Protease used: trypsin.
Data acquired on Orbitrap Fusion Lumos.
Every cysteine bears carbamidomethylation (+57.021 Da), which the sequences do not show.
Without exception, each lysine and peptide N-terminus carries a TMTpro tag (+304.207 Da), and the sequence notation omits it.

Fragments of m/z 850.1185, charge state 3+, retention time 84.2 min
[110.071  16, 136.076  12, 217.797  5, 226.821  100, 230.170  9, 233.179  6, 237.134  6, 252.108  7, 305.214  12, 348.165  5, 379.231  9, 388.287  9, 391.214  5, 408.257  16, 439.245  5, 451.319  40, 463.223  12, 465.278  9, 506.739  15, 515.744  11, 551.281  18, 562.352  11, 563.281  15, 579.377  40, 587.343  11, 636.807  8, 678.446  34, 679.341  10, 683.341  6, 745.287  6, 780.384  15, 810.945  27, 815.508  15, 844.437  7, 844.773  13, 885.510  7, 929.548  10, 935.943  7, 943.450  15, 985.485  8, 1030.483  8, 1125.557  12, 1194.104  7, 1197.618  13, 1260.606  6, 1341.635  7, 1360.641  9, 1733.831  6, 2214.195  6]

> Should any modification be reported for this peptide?
None to report.

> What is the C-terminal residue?
Residue: lysine (K).

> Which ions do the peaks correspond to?
451.32 [y1+], 579.38 [y2+], 678.45 [y3+], 815.51 [y4+], 408.26 [y4++], 929.55 [y5+], 465.28 [y5++], 551.28 [b2+], 679.34 [b3+], 780.38 [b4+], 943.45 [b5+], 1030.48 [b6+], 1733.83 [b12+], 935.94 [b13++], 985.49 [b14++], 562.35 [y2-NH3+], 1125.56 [b7-H2O+], 1341.64 [b9-H2O+], 844.44 [prec-NH3+++], 237.13 [int. HV], 252.11 [int. NH], 110.07 [imm(H)], 136.08 [imm(Y)], 305.21 [tag ion], 844.77 [prec-NH3+++ M+1]

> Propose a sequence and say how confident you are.
MDQTYSLESFLNHVQK
Estimated probability: 99%